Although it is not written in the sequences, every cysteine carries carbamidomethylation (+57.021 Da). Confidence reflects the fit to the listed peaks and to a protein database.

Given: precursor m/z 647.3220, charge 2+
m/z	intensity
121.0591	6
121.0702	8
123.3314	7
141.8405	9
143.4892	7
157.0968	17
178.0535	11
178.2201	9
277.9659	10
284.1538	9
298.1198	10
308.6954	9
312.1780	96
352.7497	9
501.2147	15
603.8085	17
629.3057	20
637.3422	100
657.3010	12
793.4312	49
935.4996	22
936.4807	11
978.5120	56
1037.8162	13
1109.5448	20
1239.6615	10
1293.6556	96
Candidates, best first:
1. SPMGQGVPLDHR (99%)
Mass error: -0.1 ppm | Share of listed intensity explained: 62% | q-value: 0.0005 | Protein: RNA-binding protein spenito (nito, Q7KMJ6) | Neutral mass: 1292.629 Da | Residues whose order the peaks leave open: G4-Q5, G6-V7, P8-D10, H11-R12
What each peak is: {"a2": 157.0968, "b3-H2O": 298.1198, "y2": 312.1780, "b5": 501.2147, "y11++": 603.8085, "a7": 629.3057, "y5": 637.3422, "b7": 657.3010, "y7": 793.4312, "y9": 978.5120, "y10": 1109.5448}

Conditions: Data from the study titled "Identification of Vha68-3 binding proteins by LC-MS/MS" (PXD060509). The sample analysed here came from Drosophila melanogaster. Conditions of this sample: strain: S2 cell line; material: cells; extract: anti-HA immunoprecipitate, in-gel digest. The enzyme used for digestion was trypsin. Analysis was carried out on Orbitrap Fusion Lumos. The software merged each recognised isotope cluster into one peak at charge 1.